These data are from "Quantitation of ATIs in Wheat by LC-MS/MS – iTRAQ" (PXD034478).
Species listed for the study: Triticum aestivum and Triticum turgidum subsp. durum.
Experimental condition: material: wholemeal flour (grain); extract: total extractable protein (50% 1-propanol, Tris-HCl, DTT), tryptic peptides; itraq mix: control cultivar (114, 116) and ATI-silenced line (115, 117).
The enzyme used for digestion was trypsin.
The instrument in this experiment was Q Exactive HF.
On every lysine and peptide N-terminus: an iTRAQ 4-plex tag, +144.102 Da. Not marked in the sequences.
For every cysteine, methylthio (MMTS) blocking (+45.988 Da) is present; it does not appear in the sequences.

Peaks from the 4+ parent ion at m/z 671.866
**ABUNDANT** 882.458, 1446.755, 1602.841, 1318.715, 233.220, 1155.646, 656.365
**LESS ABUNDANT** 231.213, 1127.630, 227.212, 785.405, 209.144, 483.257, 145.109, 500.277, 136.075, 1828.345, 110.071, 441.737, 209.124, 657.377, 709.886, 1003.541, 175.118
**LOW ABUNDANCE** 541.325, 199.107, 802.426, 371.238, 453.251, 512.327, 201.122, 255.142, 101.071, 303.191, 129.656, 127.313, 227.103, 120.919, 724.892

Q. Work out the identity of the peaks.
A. 101.071 imm(Q); 110.071 imm(H); 136.075 imm(Y); 145.109 intact tag; 175.118 y1; 199.107 int(TP); 201.122 int(VT); 255.142 y2-NH3; 371.238 y3; 441.737 y8++; 453.251 b6++; 483.257 y4-NH3; 500.277 y4; 656.365 y6; 785.405 y7; 882.458 y8; 1155.646 b8; 1318.715 b9; 1446.755 b10; 1602.841 b12

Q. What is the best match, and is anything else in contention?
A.
1) LQERPHLHYQVGVTPEGVEVPR (almost certain)